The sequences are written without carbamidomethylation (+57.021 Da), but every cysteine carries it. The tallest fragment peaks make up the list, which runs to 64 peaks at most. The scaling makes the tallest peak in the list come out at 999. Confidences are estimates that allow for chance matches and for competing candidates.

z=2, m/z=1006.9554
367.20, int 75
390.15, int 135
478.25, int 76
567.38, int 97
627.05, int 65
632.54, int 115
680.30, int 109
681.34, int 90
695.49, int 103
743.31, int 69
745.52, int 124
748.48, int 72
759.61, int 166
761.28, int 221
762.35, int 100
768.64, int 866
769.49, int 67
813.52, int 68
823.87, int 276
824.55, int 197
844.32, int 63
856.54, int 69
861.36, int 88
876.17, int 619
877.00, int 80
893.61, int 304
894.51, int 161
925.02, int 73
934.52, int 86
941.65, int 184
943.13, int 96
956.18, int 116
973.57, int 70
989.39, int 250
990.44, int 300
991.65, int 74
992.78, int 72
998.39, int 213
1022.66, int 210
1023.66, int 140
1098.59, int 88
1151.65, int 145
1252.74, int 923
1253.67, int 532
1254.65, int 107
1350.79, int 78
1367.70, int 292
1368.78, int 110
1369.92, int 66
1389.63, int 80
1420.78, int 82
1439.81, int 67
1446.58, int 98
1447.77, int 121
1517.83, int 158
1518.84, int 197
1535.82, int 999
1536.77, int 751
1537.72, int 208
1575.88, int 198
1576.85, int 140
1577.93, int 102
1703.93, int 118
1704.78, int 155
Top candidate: MMSQPADTEEGRIEQYK
Probability: 99%
Modifications: none
Formula: C83H133N23O31S2
Calculated mass: 2011.8979 Da
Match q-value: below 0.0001
Species: Staphylococcus aureus
Neutral mass: 2011.896 Da
Peak labels:
m/z 478.25: b_4+
m/z 567.38: y_4+
m/z 627.05: y_10++
m/z 743.31: b_7-H2O+
m/z 759.61: y_13-H2O++
m/z 761.28: b_7+
m/z 762.35: b_7+ isotope
m/z 768.64: y_13++
m/z 844.32: b_8-H2O+
m/z 876.17: y_15++
m/z 893.61: y_7+
m/z 894.51: y_7+ isotope
m/z 925.02: b_16-H2O++
m/z 941.65: y_16++
m/z 973.57: b_9-H2O+
m/z 1022.66: y_8+
m/z 1023.66: y_8+ isotope
m/z 1151.65: y_9+
m/z 1252.74: y_10+
m/z 1253.67: y_10+ isotope
m/z 1350.79: y_11-NH3+
m/z 1367.70: y_11+
m/z 1368.78: y_11+ isotope
m/z 1420.78: y_12-H2O+
m/z 1446.58: b_13+
m/z 1517.83: y_13-H2O+
m/z 1518.84: y_13-NH3+
m/z 1535.82: y_13+
m/z 1536.77: y_13+ isotope
m/z 1575.88: b_14+
m/z 1576.85: b_14+ isotope
m/z 1703.93: b_15+
m/z 1704.78: b_15+ isotope

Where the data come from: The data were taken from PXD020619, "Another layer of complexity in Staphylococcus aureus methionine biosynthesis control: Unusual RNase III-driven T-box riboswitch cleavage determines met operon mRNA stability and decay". Sample from Staphylococcus aureus subsp. aureus str. Newman. Sample conditions: strain: Newman; material: cells; medium: chemically defined medium without methionine; treatment: methionine addition after methionine deprivation; dose: 10 mM methionine; time: 240 min after methionine addition; method: Orbitrap Elite, label-free. Protease used: trypsin. Fragmentation = CID. Low-resolution MS/MS; allow 0.5 m/z on fragment masses.